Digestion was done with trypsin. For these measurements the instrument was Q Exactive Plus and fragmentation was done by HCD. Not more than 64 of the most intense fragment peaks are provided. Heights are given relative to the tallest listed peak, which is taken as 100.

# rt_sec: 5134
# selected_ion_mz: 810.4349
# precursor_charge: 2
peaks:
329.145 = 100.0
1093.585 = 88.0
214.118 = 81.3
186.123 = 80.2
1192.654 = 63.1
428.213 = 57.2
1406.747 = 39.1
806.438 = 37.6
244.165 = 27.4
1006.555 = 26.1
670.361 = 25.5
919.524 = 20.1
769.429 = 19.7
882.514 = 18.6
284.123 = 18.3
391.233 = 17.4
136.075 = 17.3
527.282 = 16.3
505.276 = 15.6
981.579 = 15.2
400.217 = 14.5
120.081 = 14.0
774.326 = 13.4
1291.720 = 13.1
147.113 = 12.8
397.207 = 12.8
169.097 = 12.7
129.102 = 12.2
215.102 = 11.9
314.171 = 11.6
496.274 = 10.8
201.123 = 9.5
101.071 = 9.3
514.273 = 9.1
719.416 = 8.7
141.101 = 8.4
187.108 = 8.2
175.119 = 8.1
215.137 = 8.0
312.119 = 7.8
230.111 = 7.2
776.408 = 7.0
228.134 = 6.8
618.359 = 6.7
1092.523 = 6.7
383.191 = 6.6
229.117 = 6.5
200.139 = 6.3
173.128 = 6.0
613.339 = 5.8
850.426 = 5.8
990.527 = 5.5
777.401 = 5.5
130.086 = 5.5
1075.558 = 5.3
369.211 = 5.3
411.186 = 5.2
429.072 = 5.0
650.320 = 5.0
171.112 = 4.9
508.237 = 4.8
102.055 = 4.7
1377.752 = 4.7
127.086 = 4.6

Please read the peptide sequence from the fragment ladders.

The neutral mass is 1618.855 Da for the 2+ precursor at m/z 810.4349.

The y series is read from the C-terminus and starts from water plus a proton (19.018):
y1 147.113: +128.095 = K
y2 244.165: +97.052 = P
y3 391.233: +147.068 = F
y4 505.276: +114.043 = N
y5 618.359: +113.083 = L/I
y7 806.438: +188.079 = a gap that fits G + M, or S + T (order open)
y8 919.524: +113.086 = L/I
y9 1006.555: +87.031 = S
y10 1093.585: +87.030 = S
y11 1192.654: +99.069 = V
y12 1291.720: +99.066 = V
y13 1406.747: +115.027 = D
End of the y ladder to MH+: 213.12 = a gap that fits G + R, or N + V (order open)

b-ion ladder, read starting at the N-terminus, from a single proton (1.007):
b2 214.118: +213.111 = a gap that fits G + R, or N + V (order open)
b3 329.145: +115.027 = D
b4 428.213: +99.068 = V
b5 527.282: +99.069 = V

Together the steps give [213.111 Da]DVVSSL[188.079 Da]LNFPK, with each open stretch written as its mass. L = Leu or Ile.

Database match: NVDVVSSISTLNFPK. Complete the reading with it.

Gap 213.111 -> NV (213.111)
Gap 188.079 -> ST (188.080)
Total: 1618.857 Da calculated, 1618.855 Da from the precursor.

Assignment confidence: confident
Fragment assignments:
329.145: b3
1093.585: y10
214.118: b2
186.123: a2
1192.654: y11
428.213: b4
1406.747: y13
806.438: y7
244.165: y2
1006.555: y9
919.524: y8
391.233: y3
527.282: b5
505.276: y4
400.217: a4
120.081: Imm-F
1291.720: y12
147.113: y1
169.097: int(VS-18)
129.102: y1-18
215.102: int(VD)
314.171: int(VDV)
201.123: int(SI)
187.108: int(VS)
215.137: int(TL)
312.119: b3-17
228.134: int(LN)
618.359: y5
200.139: int(LN-28)
173.128: int(SI-28)
130.086: y1-17
411.186: b4-17